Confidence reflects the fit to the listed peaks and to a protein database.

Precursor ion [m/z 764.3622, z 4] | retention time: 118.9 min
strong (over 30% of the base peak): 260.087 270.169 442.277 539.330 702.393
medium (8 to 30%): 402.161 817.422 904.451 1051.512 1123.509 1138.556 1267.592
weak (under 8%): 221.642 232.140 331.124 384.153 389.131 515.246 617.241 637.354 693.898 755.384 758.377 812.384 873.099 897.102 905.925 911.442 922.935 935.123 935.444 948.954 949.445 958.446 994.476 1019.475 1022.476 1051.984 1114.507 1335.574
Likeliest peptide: SGDAAIVEM[+15.9949]VPGKPM[+15.9949]C[+57.0215]VESFSQYPPLGR
Confidence: 85%
Alternatives: something unlisted (confidence 15%)
Modified residues: oxidation on M9, oxidation on M15 and carbamidomethylation on C16
Molecular formula: C132H208N34O43S3
Error: -3.3 ppm
Explained intensity: 59%
Cleavages seen: 8 of 27
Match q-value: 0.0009
Taxon: Homo sapiens
Neutral mass: 3053.420 Da
Residues whose order the peaks leave open: S1-D3, V7-Q22, P25-L26, G27-R28
Ions assigned: 221.642 y4(2+), 232.140 y2, 260.087 b3, 270.169 y5(2+), 331.124 b4, 384.153 b5-H2O, 402.161 b5, 442.277 y4, 515.246 b6, 539.330 y5, 702.393 y6

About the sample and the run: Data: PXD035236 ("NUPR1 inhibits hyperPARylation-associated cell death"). Derived from Homo sapiens. Recorded for this sample: strain: MiaPaCa-2; material: cell lysate immunoprecipitate; genotype: Flag-NUPR1 overexpression; treatment: glucose starvation; time: 24 h; extract: anti-Flag immunoprecipitation. Protease: trypsin. Acquired on Q Exactive Plus with HCD.